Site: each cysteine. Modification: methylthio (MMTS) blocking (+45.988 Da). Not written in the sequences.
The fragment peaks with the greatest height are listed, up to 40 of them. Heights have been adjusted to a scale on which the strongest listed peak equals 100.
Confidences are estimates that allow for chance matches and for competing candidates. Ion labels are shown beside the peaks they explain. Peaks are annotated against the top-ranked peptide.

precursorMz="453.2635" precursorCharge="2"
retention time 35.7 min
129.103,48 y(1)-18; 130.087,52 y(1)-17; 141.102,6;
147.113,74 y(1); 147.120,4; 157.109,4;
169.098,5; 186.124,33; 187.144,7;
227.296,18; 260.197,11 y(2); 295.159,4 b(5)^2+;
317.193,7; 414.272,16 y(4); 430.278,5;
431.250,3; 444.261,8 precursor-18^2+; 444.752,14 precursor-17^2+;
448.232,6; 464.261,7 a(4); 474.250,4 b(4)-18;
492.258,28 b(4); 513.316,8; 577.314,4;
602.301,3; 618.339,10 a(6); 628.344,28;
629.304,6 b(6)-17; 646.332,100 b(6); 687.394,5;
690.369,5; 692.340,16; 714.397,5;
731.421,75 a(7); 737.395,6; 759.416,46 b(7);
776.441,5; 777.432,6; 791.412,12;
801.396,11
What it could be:
1. RFSTPGLK [0.95]
Precursor error: -0.7 ppm
Matched intensity: 70%
Order taken from the database: R1-T4

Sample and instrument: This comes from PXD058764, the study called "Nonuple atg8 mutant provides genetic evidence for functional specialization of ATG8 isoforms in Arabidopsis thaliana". The analysed material came from Arabidopsis thaliana. Experimental condition: strain: Col-0; material: seedlings, 7-day-old; extract: streptavidin pull-down of biotinylated proteins, on-bead trypsin digest. Digestion protease: trypsin. Acquisition details: instrument Orbitrap Exploris 480, fragmentation HCD.